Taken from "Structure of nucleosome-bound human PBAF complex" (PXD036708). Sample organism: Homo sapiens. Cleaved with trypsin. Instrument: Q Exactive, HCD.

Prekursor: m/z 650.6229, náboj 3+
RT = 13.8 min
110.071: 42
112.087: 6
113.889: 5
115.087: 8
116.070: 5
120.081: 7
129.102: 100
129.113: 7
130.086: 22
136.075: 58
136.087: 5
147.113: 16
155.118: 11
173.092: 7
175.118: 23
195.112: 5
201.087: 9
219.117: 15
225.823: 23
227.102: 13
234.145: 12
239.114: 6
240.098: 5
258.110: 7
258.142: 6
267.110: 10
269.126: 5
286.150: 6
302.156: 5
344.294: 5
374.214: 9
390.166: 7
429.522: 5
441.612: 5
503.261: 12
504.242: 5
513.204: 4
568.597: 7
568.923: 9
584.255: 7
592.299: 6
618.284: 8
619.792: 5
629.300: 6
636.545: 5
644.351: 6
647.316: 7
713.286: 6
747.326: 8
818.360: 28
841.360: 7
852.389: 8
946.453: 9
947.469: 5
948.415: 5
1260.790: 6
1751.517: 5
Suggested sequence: M[Oxidation]VHEAEQYKAEDEAQR
Confidence: near certain
Competing matches: none
Calculated mass: 1948.8585 Da
Share of listed intensity explained: 40%
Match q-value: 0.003
Protein's organism: Homo sapiens
Measured neutral mass: 1948.847 Da
Ion assignments: 136.08: immonium Y; 110.07: immonium H; 818.36: y7; 175.12: y1; 219.12: a2; 503.26: y4; 946.45: y8; 374.21: y3; 852.39: y14++; 747.33: y6; 618.28: y5; 129.11: immonium R; 841.36: b7; 584.26: b5; 286.15: y2-NH3; 713.29: b6; 112.09: immonium R-NH3; 513.20: b4